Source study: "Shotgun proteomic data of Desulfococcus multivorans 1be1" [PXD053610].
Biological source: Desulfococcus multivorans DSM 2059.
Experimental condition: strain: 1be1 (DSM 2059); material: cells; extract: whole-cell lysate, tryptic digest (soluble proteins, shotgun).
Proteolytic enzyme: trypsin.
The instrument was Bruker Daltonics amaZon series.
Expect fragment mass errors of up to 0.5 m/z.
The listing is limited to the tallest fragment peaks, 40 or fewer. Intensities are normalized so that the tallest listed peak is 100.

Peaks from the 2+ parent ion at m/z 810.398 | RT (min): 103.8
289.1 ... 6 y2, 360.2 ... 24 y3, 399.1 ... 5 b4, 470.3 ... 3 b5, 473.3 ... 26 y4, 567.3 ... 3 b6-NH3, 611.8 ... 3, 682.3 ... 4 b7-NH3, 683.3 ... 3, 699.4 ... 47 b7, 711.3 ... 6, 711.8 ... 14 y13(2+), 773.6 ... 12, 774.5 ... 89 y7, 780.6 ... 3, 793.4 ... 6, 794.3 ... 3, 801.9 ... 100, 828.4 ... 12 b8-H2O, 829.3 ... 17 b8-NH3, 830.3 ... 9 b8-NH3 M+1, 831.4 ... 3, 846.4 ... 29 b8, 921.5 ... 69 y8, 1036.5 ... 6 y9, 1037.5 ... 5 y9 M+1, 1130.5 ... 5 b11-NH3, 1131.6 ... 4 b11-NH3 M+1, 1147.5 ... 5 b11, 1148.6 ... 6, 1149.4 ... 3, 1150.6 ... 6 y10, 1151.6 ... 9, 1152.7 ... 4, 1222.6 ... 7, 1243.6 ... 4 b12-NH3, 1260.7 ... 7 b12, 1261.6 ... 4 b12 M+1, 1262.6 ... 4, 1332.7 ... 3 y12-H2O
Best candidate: TPAEANDFPGFIANR
Confidence in the match: almost certain
Other contenders: none in contention
Modified residues: none
Chemical formula: C72H106N20O23
Explained intensity: 70%
Source protein: 3-hydroxyacyl-CoA dehydrogenase NAD-binding protein (dsmv_0422, S7TP54)
Organism: Desulfococcus multivorans
Residues whose order the peaks leave open: T1-P2, A3-E4, P9-F11, N14-R15